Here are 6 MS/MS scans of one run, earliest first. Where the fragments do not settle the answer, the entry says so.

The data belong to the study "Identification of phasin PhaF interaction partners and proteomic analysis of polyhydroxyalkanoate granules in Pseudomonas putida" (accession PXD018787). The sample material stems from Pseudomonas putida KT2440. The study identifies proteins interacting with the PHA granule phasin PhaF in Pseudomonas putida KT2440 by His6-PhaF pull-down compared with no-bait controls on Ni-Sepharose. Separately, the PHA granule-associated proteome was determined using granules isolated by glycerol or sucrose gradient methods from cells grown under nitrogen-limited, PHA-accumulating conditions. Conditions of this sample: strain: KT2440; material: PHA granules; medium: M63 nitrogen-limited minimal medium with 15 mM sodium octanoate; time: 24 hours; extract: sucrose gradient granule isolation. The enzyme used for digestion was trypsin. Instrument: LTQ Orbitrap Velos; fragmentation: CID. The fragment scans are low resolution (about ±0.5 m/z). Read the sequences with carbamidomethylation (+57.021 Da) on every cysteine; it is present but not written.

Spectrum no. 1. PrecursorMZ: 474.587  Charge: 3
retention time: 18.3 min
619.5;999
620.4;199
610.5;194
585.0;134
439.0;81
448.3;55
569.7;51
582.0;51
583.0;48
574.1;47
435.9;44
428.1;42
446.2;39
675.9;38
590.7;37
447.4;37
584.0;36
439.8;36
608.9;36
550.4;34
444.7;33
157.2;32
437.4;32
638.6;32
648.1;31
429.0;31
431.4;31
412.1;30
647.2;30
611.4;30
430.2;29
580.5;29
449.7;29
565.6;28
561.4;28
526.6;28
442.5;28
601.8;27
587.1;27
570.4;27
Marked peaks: a2 (157.2), y11-H2O++ (610.5), y11++ (619.5), y12++ (675.9)
Sequences that fit:
#1 ALFESASDLLDLK: 70%

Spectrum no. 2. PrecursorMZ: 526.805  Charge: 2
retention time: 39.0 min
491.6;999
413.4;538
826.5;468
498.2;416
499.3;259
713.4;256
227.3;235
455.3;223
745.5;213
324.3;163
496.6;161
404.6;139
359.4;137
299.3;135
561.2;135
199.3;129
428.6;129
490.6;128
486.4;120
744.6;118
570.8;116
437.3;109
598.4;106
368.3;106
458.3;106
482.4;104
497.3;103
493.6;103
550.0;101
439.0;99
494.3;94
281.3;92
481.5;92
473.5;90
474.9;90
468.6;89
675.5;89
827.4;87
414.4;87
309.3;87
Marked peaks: a2 (199.3), b2 (227.3), y3 (359.4), b4-H2O (437.3), b4 (455.3), y6 (598.4), y7 (713.4), y8 (826.5), y8 iso1 (827.4)
Sequences that fit:
#1 ILLDAPAPSR: 90%
Modified residues: none | Cleavages seen: 4 of 9

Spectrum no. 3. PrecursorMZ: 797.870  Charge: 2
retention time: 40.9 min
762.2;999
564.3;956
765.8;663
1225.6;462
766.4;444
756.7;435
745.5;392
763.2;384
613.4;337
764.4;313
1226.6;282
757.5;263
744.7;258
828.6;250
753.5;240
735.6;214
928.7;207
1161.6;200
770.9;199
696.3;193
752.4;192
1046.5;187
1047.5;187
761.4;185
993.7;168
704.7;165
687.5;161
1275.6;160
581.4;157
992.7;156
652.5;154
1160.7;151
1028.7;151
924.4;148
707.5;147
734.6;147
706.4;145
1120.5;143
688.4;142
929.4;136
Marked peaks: y11++ (613.4), y6 (696.3), y14++ (762.2), b8-H2O (766.4), y8 (924.4), y11 (1225.6), y11 iso1 (1226.6)
Sequences that fit:
#1 APNSPGM(ox)LDESYGLK: 90%
Modified residues: oxidation on M7 | Cleavages seen: 4 of 14

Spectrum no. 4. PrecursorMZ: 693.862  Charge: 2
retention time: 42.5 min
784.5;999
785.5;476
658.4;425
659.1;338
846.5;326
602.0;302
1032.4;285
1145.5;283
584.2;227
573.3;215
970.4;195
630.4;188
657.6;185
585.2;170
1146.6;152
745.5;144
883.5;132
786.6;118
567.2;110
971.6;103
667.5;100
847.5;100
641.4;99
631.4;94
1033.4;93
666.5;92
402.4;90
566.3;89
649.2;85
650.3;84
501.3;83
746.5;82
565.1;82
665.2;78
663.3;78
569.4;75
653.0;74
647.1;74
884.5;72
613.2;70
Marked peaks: y3 (402.4), y4 (501.3), y10++ (573.3), y5 (630.4), y5 iso1 (631.4), y6 (745.5), y6 iso1 (746.5), y7 (846.5), y7 iso1 (847.5), y9 (1032.4), y9 iso1 (1033.4), y10 (1145.5), y10 iso1 (1146.6)
Sequences that fit:
#1 QIIGETDEVLNR: 99%
Modified residues: none | Cleavages seen: 7 of 11

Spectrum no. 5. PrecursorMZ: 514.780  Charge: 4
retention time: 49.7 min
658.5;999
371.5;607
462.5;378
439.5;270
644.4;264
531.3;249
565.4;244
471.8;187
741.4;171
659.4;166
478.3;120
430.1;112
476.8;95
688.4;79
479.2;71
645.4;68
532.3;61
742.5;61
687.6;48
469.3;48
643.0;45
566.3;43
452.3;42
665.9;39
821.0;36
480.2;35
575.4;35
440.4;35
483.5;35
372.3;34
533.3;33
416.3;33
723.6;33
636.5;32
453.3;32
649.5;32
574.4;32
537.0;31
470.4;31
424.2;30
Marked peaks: y7++ (371.5), y4 (416.3), b12+++ (439.5), b4 (452.3), b13+++ (471.8), y5 (531.3), y5 iso1 (532.3), b10++ (537.0), b5 or b11++ (565.4), y6 (644.4), y6 iso1 (645.4), b12++ (658.5), y7 (741.4), y7 iso1 (742.5), b15++ (821.0)
Sequences that fit:
#1 HEQGLVVHTAGWPLDVVAK: 90%
Modified residues: none | Cleavages seen: 6 of 18

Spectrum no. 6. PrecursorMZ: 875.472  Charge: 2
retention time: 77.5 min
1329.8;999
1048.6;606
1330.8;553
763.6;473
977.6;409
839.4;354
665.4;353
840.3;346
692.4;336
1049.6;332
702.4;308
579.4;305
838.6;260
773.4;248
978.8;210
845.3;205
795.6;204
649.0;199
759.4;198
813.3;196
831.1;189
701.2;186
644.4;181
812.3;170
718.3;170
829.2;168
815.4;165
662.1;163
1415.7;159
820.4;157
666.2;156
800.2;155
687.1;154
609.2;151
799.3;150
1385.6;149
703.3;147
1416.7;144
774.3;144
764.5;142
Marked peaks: y5 (579.4), y13++ (665.4), y6 (692.4), y14++ (701.2), b7 (702.4), b7 iso1 (703.3), y7 (763.6), y7 iso1 (764.5), b8 (773.4), b8 iso1 (774.3), y9 (977.6), y9 iso1 (978.8), y10 (1048.6), y10 iso1 (1049.6), y13 (1329.8), y13 iso1 (1330.8), b14 (1385.6)
Sequences that fit:
#1 DSFAPAIAITALDVAFK: 99%
Modified residues: none | Cleavages seen: 8 of 16